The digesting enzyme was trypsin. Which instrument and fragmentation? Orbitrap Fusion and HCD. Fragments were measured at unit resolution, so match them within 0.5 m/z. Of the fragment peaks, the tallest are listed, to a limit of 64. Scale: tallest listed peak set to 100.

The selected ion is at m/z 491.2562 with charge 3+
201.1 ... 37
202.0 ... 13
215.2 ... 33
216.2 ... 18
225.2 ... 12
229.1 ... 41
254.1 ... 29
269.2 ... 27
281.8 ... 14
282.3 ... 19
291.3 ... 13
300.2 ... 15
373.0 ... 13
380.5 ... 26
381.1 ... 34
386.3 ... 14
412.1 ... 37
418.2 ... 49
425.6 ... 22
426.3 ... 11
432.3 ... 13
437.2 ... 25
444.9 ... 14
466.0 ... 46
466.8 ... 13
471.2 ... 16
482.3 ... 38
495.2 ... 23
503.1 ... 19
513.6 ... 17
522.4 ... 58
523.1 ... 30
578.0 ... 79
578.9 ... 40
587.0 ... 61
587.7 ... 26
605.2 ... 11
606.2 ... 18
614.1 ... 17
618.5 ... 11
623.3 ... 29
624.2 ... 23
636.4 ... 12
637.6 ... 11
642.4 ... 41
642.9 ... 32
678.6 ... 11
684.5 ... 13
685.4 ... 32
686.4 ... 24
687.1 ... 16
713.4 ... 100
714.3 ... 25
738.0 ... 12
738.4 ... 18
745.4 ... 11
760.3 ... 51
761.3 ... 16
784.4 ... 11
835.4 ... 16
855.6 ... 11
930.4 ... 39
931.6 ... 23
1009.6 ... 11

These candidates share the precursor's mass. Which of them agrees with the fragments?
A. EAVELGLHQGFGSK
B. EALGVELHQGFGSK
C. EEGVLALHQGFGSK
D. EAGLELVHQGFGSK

Final answer: A, EAVELGLHQGFGSK. A count of matched b and y ions gives 14 for A, 9 for B, 8 for C and 8 for D.

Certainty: 99%
Matched peaks:
m/z 291.3: y3+ +GSK
m/z 495.2: y5+ +GF
m/z 623.3: y6+ +Q
m/z 760.3: y7+ +H
m/z 381.1: y7++
m/z 437.2: y8++ +L
m/z 930.4: y9+ +G
m/z 466.0: y9++
m/z 522.4: y10++ +L
m/z 587.0: y11++ +E
m/z 636.4: y12++ +V
m/z 201.1: b2+ +EA
m/z 300.2: b3+ +V
m/z 606.2: y6-NH3+
m/z 761.3: y7+ isotope
m/z 931.6: y9+ isotope